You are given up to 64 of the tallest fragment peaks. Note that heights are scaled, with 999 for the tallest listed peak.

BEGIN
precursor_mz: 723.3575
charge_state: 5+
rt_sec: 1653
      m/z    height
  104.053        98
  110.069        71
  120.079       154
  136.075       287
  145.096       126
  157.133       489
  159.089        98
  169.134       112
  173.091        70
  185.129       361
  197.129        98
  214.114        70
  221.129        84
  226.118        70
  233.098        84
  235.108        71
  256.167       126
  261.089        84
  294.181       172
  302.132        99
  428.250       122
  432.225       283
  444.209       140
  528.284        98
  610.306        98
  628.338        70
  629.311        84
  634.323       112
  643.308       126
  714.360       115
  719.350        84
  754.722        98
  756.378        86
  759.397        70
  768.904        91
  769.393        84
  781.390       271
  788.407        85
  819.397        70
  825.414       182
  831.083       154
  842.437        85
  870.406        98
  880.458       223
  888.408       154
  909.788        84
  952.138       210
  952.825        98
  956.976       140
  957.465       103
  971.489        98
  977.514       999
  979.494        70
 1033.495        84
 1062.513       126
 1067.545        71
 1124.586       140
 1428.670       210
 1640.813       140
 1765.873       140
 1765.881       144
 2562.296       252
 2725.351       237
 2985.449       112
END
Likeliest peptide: LAAATAEMEYAQTGAHDKIIVNDDLEKAYGEFK [99%]
Modifications: none
Formula: C159H246N40O54S
Theoretical neutral mass: 3611.7454 Da
Share of listed intensity explained: 53%
Cleavages seen: 18 of 32
Order not shown by the fragments: L1-A2, A4-T5, A6-E7, G14-A15, H16-I19, I20-V21, N22-L25, Y29-E31, F32-K33
Peaks accounted for: 294.181 y2; 643.308 y5; 714.360 y6; 842.437 y7; 971.489 y8; 1428.670 y12; 1640.813 y14; 1067.545 y18++; 754.722 y20+++; 788.407 y21+++; 831.083 y22+++; 2562.296 y23; 2725.351 y24; 952.138 y25+++; 2985.449 y26; 1062.513 y28+++; 185.129 b2; 256.167 b3; 428.250 b5; 628.338 b7; 888.408 b9; 825.414 y7-NH3; 870.406 b9-H2O; 157.133 a2; 145.096 internal AT-CO; 173.091 internal AT; 233.098 internal EM-CO; 235.108 internal YA; 261.089 internal EM; 104.053 imm M; 110.069 imm H; 120.079 imm F; 136.075 imm Y
Likely interfering peptide: HNC[+57.0215]RGEVEKLVDVTQFPVFTTPMGK, 4+, precursor 723.12. Ions: 634.323 y6; 781.390 y7; 880.458 y8; 977.514 y9; 1124.586 y10; 1765.873 b15

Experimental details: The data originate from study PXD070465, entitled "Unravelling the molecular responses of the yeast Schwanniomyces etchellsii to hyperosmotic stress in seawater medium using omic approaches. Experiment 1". Sample conditions: organism: Schwanniomyces etchellsii; strain: CECT 11406; material: yeast cells. Digestion: trypsin. Spectrometer: TripleTOF 6600+.